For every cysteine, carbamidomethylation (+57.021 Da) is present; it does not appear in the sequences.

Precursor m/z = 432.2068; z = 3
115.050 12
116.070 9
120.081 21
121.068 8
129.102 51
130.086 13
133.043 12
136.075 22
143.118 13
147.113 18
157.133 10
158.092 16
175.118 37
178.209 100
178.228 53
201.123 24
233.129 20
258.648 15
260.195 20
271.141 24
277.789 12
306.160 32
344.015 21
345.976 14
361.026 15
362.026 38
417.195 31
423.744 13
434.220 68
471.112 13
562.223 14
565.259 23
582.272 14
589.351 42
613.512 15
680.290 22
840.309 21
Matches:
1. VK(gg)ICDMQMR: 99%
Formula: C51H91N17O16S3 | Explained intensity: 29% | Cleavages seen: 6 of 8 | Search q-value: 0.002 | From protein: Probable E3 ubiquitin-protein ligase HERC1 (HERC1, Q15751) | Location: 2184-2192 | Protein's organism: Homo sapiens | Precursor neutral mass: 1293.599 Da | Order taken from the database: V1-I3
Peak labels: y3 at 434.220, y1 at 175.118, y2 at 306.160, y3-NH3 at 417.195, y4 at 565.259, y5 at 680.290, y6 at 840.309, y1-NH3 at 158.092, C(cam) immonium at 133.043

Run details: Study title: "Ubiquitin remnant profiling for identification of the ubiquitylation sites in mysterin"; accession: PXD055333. Sampled organism(s): Homo sapiens. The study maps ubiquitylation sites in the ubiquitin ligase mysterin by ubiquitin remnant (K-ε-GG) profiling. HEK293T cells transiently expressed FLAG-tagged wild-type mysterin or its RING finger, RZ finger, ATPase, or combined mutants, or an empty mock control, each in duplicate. The sample: strain: HEK293T; material: cells; genotype: mysterin wild type overexpression; extract: K-ε-GG ubiquitin remnant peptide enrichment. Enzymatic digestion was performed using trypsin. Peptides were fragmented with HCD and the spectra were recorded on Orbitrap Fusion Lumos.